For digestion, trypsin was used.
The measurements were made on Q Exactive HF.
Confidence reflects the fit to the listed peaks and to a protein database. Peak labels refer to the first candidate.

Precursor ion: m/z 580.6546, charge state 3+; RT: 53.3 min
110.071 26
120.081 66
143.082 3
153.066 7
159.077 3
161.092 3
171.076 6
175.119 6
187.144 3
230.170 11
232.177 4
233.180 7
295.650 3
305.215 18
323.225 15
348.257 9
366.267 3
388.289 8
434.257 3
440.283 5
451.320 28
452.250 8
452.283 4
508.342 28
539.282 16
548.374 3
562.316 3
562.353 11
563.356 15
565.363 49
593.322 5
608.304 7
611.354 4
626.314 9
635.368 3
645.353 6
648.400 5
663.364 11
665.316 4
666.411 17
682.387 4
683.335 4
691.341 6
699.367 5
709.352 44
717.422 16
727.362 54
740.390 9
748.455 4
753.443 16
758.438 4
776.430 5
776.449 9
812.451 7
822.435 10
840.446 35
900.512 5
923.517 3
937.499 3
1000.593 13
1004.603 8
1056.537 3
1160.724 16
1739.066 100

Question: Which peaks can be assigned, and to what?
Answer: [(120.081, "Imm-F"), (159.077, "internal TG"), (305.215, "intact tag"), (451.320, "y1+"), (452.250, "b1+"), (508.342, "y2+"), (539.282, "b2+"), (562.316, "b3-CH4SO+"), (565.363, "y3+"), (608.304, "b3-H2O+"), (626.314, "b3+"), (648.400, "y4-H2O+"), (663.364, "b4-CH4SO+"), (666.411, "y4+"), (699.367, "a4+"), (709.352, "b4-H2O+"), (727.362, "b4+"), (753.443, "y5+"), (776.449, "b5-CH4SO+"), (812.451, "a5+"), (822.435, "b5-H2O+"), (840.446, "b5+"), (900.512, "y6+"), (923.517, "b6-CH4SO+"), (1056.537, "b7-H2O+")]

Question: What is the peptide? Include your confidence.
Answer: (+304.21)-M(+15.99)SSTIFSTGGK(+304.21) (secure, 99%)

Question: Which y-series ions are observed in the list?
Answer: y1, y2, y3, y4, y5 and y6.

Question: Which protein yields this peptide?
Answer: Serine/threonine-protein kinase PAK 2 (Pak2, Q64303), residues 18 to 28.